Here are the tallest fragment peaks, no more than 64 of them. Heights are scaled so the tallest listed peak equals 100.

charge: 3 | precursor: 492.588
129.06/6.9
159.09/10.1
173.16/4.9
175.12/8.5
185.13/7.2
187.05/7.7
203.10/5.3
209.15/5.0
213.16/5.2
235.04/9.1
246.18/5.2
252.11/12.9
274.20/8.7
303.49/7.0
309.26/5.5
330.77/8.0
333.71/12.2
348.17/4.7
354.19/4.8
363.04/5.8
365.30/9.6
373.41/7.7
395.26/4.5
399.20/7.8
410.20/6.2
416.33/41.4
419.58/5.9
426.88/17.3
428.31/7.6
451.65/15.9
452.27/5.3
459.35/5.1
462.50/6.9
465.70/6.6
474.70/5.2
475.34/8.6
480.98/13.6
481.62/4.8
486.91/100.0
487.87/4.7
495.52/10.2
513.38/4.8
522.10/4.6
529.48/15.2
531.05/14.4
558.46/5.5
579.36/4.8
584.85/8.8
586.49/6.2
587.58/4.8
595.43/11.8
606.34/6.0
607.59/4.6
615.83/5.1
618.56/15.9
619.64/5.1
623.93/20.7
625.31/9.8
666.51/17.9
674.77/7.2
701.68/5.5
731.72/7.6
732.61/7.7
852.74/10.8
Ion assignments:
- y1 +R, 175.12
- y4 +ILQ, 529.48
- y5 +H, 666.51
- y5^2, 333.71
- y6 +W, 852.74
- y6^2, 426.88
- y7^2 +H, 495.52
- y9^2 +EA, 595.43
- y10^2 +G, 623.93
- b2-NH3, 213.16
- y3 or b4, 416.33
- y8^2 or b9^2, 531.05
- parent-H2O^3, 486.91
- imm W, 159.09
Peptide: QTGEAHWHILQR (99%)
Explained intensity: 46%
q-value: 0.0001
Measured neutral mass: 1474.742 Da

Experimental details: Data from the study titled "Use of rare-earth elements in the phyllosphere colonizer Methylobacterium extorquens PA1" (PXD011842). Source organism: Methylorubrum extorquens PA1. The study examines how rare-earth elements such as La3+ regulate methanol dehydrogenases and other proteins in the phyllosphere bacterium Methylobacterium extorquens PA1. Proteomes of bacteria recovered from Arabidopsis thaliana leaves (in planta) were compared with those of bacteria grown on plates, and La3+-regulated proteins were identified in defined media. Conditions of this sample: strain: PA1; material: bacterial cells. The protease here was trypsin. Precursors were fragmented using HCD; instrument: Orbitrap Fusion. The fragment scans are low resolution (about ±0.5 m/z).